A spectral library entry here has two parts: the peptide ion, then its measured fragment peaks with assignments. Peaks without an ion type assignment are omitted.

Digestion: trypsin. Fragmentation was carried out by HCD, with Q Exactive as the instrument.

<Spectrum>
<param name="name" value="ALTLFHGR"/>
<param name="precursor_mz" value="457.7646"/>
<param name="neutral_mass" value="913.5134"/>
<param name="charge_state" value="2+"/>
<mass>110.071 112.087 120.081 157.133 158.093 175.119 185.128 187.144 197.129 215.114 215.138 232.139 258.637 268.165 285.134 286.175 315.179 352.171 356.697 365.702 369.198 381.251 413.239 422.244 448.758 499.244 516.266 612.320 629.351 713.370 730.397 843.477</mass>
<abundance>15 6 12 100 3 24 43 36 11 3 18 18 16 21 13 18 6 9 6 11 40 2 3 3 3 6 87 4 44 8 89 3</abundance>
<assignment>"imm. H" "imm. R-NH3" "imm. F" "a2" "y1-NH3" "y1" "b2" "int LT-CO" "int LT-H2O" "y2-NH3" "int LT" "y2" "y4++" "b3-H2O" "int FH" "b3" "y5++" "y3-NH3" "y6-H2O++" "y6++" "y3" "b4-H2O" "y7-H2O++" "y7++" "precursor-H2O++" "y4-NH3" "y4" "y5-NH3" "y5" "y6-NH3" "y6" "y7"</assignment>
</Spectrum>
Confidence: 0.99

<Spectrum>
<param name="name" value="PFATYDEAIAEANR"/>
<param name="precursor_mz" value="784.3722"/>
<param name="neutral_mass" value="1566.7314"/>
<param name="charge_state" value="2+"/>
<mass>120.081 136.075 157.133 158.092 173.092 175.119 185.128 191.117 217.133 219.113 245.128 256.165 279.098 289.160 302.148 316.165 320.159 343.172 360.198 380.144 399.200 417.212 451.182 489.243 543.251 560.279 562.268 673.362 695.304 744.399 775.361 775.865 855.426 873.441 895.373 988.466 990.458 1151.533 1234.571 1252.578 1305.597 1323.614 1470.685</mass>
<abundance>14 7 3 3 5 14 8 4 100 7 76 6 3 5 5 42 4 3 16 4 17 10 3 9 3 28 3 19 4 30 4 4 5 35 3 43 4 38 4 42 5 41 13</abundance>
<assignment>"imm. F" "imm. Y" "int AI-CO" "y1-NH3" "int AT" "y1" "int AI" "int FA-CO" "a2" "int FA" "b2" "int AIA" "int YD" "y2" "int FAT-H2O" "b3" "int FAT" "y3-NH3" "y3" "int TYD" "b4-H2O" "b4" "int ATYD" "y4" "y5-NH3" "y5" "b5-H2O" "y6" "b6" "y7" "precursor-H2O++" "precursor-NH3++" "y8-H2O" "y8" "b8" "y9" "b9-H2O" "y10" "y11-H2O" "y11" "y12-H2O" "y12" "y13"</assignment>
</Spectrum>
Confidence: 0.99

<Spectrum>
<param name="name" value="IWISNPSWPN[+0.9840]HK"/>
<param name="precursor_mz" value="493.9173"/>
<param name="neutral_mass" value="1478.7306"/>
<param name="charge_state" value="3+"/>
<mass>110.072 129.102 130.086 147.112 159.091 248.629 266.161 272.175 284.171 300.170 350.145 381.188 399.198 424.706 433.710 478.240 496.251 614.332 682.326 866.415</mass>
<abundance>20 22 8 15 100 5 18 46 46 36 16 6 11 6 7 25 43 7 6 9</abundance>
<assignment>"imm. H" "y1-H2O" "y1-NH3" "y1" "imm. W" "y4++" "y2-H2O" "a2" "y2" "b2" "int PN[+0.9840]H" "y3-H2O" "y3" "y7-H2O++" "y7++" "y4-H2O" "y4" "b5" "y5" "y7"</assignment>
</Spectrum>
Confidence: 0.99

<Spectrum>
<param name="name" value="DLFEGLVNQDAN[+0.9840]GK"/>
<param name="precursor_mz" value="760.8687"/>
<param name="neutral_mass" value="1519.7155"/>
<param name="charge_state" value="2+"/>
<mass>120.081 129.102 130.086 147.113 187.108 201.123 229.118 334.139 390.197 505.225 747.325 846.395 1016.499 1145.537</mass>
<abundance>100 29 40 69 22 76 63 21 17 23 44 43 47 17</abundance>
<assignment>"imm. F" "y1-H2O" "y1-NH3" "y1" "y2-NH3" "a2" "b2" "int FEG" "y4" "b4" "y7" "y8" "b9" "y11"</assignment>
</Spectrum>
Confidence: 0.85

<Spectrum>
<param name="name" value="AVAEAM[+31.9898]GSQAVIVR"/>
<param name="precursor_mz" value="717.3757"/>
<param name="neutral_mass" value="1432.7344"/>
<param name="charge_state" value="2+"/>
<mass>143.118 171.112 175.119 242.150 272.123 274.187 287.135 300.156 353.179 371.190 387.270 424.221 486.337 557.377 685.430 772.460 829.489 992.520 1063.555 1192.604 1263.627</mass>
<abundance>76 87 59 45 33 24 24 11 18 16 43 9 13 32 21 20 91 73 100 31 41</abundance>
<assignment>"a2" "b2" "y1" "b3" "int AEA" "y2" "int SQA" "int VAE" "b4-H2O" "b4" "y3" "b5-H2O" "y4" "y5" "y6" "y7" "y8" "y9" "y10" "y11" "y12"</assignment>
</Spectrum>
Confidence: 0.90